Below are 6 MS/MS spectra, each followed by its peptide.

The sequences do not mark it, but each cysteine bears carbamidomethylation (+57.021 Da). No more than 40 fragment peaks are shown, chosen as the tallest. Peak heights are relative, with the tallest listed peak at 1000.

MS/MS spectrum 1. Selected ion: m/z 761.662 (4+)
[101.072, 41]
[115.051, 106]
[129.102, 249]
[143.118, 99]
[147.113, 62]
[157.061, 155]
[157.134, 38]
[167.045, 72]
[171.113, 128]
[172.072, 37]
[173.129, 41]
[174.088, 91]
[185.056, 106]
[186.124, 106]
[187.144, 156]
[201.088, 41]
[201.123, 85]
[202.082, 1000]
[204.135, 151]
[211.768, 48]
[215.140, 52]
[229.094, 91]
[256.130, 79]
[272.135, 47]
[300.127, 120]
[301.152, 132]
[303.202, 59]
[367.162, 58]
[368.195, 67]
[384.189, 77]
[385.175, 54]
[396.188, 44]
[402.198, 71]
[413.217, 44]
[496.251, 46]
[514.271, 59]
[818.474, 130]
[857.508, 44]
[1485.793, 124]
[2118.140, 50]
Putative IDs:
1) SNVTLGGNAIEVAGKFPQAGDKAPAFSLVGK - 90%
Marked peaks: 147.113 (y1), 204.135 (y2), 303.202 (y3), 818.474 (y8), 1485.793 (y15), 202.082 (b2), 301.152 (b3), 402.198 (b4), 129.102 (y1-H2O), 186.124 (y2-H2O), 185.056 (b2-NH3), 384.189 (b4-H2O), 385.175 (b4-NH3), 174.088 (a2), 115.051 (int(GG)), 143.118 (int(LG-CO)), 171.113 (int(LG)), 172.072 (int(GN)), 173.129 (int(VT-CO)), 187.144 (int(TL-CO)), 201.123 (int(VT)), 215.140 (int(TL)), 229.094 (int(GGN)), 101.072 (imm. Q)

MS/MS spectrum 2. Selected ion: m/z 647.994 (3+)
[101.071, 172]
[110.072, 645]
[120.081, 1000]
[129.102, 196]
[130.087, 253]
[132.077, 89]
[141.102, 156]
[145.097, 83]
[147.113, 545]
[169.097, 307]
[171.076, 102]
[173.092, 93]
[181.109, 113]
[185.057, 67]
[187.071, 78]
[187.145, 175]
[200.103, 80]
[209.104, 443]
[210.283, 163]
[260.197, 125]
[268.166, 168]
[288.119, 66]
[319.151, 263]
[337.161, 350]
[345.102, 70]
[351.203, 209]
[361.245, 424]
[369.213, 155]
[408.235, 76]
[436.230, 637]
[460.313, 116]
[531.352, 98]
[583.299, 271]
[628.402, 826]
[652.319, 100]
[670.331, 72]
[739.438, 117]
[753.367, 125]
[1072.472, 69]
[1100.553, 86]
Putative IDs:
1) HAQVFSTADDNQPAVTIK - 99%
Marked peaks: 147.113 (y1), 260.197 (y2), 361.245 (y3), 460.313 (y4), 531.352 (y5), 628.402 (y6), 1100.553 (y10), 209.104 (b2), 337.161 (b3), 436.230 (b4), 583.299 (b5), 670.331 (b6), 1072.472 (b10), 129.102 (y1-H2O), 130.087 (y1-NH3), 739.438 (y7-NH3), 319.151 (b3-H2O), 652.319 (b6-H2O), 753.367 (b7-H2O), 181.109 (a2), 408.235 (a4), 141.102 (int(PA-CO)), 145.097 (int(TA-CO)), 169.097 (int(PA)), 173.092 (int(TA)), 187.071 (int(AD)), 200.103 (int(AQ)), 268.166 (int(PAV)), 288.119 (int(TAD)), 345.102 (int(DDN)), 369.213 (int(PAVT)), 101.071 (imm. Q), 110.072 (imm. H), 120.081 (imm. F)

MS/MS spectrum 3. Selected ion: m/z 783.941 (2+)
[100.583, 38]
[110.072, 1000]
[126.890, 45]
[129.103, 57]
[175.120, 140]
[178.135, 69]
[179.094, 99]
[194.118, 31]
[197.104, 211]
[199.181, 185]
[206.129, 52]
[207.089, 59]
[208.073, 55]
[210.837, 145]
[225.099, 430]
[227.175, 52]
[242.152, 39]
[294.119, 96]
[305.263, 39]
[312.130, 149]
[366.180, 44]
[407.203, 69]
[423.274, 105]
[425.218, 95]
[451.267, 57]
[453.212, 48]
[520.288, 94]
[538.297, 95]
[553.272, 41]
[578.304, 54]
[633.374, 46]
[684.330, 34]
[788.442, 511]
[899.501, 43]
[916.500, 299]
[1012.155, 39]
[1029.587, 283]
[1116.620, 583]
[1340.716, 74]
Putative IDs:
1) LLSHSIQPIQQFR - 99%
Marked peaks: 175.120 (y1), 578.304 (y4), 788.442 (y6), 916.500 (y7), 1029.587 (y8), 1116.620 (y9), 1340.716 (y11), 227.175 (b2), 451.267 (b4), 538.297 (b5), 520.288 (b5-H2O), 633.374 (b6-H2O), 199.181 (a2), 423.274 (a4), 197.104 (int(SH-CO)), 207.089 (int(SH-H2O)), 225.099 (int(SH)), 242.152 (int(IQ)), 294.119 (int(SHS-H2O)), 312.130 (int(SHS)), 425.218 (int(LSHS)), 110.072 (imm. H)

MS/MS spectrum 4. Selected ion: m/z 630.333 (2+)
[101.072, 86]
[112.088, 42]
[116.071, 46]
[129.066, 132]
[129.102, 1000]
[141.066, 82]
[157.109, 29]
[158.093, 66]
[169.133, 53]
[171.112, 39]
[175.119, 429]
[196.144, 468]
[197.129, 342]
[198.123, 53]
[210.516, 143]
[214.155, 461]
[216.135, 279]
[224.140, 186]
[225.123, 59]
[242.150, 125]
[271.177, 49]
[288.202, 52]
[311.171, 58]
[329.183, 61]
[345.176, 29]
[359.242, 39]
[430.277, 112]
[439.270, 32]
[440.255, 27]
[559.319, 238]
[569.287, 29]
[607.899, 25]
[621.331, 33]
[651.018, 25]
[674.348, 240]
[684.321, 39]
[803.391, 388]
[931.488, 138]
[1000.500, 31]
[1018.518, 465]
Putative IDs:
1) QLSKEDEAALR - 99%
Marked peaks: 175.119 (y1), 288.202 (y2), 359.242 (y3), 430.277 (y4), 559.319 (y5), 674.348 (y6), 803.391 (y7), 931.488 (y8), 1018.518 (y9), 242.150 (b2), 329.183 (b3), 157.109 (y1-H2O), 158.093 (y1-NH3), 271.177 (y2-NH3), 1000.500 (y9-H2O), 224.140 (b2-H2O), 225.123 (b2-NH3), 311.171 (b3-H2O), 439.270 (b4-H2O), 440.255 (b4-NH3), 684.321 (b6-NH3), 101.072 (a1), 214.155 (a2), 621.331 (p-H2O^2), 198.123 (int(SK-H2O)), 216.135 (int(SK)), 345.176 (int(SKE)), 112.088 (imm. R-NH3)

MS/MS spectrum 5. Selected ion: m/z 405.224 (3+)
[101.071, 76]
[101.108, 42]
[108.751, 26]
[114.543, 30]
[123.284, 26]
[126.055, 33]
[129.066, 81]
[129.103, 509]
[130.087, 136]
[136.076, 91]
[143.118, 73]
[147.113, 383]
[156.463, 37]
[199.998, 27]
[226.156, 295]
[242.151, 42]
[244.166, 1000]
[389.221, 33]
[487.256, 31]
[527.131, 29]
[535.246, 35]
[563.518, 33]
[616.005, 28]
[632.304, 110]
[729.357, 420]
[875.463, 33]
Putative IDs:
1) AGLPPKYQDPK - 99%
Marked peaks: 147.113 (y1), 244.166 (y2), 487.256 (y4), 875.463 (y7), 129.066 (b2), 242.151 (b3), 129.103 (y1-H2O), 130.087 (y1-NH3), 226.156 (y2-H2O), 632.304 (y5-H2O), 101.071 (a2), 389.221 (int(PKY)), 729.357 (int(PPKYQD)), 101.108 (imm. K), 136.076 (imm. Y)

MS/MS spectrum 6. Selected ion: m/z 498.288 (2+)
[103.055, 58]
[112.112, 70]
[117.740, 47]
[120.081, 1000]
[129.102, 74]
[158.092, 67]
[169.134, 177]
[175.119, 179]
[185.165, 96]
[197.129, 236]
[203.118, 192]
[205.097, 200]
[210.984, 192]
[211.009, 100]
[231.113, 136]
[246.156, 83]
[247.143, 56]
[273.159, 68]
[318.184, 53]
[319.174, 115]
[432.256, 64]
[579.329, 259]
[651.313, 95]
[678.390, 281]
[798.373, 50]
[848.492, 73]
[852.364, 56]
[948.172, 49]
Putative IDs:
1) FGIVFIGSR - 99%
Marked peaks: 175.119 (y1), 319.174 (y3), 432.256 (y4), 579.329 (y5), 678.390 (y6), 848.492 (y8), 205.097 (b2), 318.184 (b3), 158.092 (y1-NH3), 247.143 (int(VF)), 120.081 (imm. F)

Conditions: The sample analysed here came from Cupriavidus necator H16. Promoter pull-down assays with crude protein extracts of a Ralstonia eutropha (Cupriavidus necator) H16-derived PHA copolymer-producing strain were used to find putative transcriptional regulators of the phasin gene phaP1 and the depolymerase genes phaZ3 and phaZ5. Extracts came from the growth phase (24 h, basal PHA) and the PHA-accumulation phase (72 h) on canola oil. The digesting enzyme was trypsin. Data were collected on Q Exactive HF. Peaks come from MaxQuant's processed lists, in which most multiply charged fragments are given as 1+.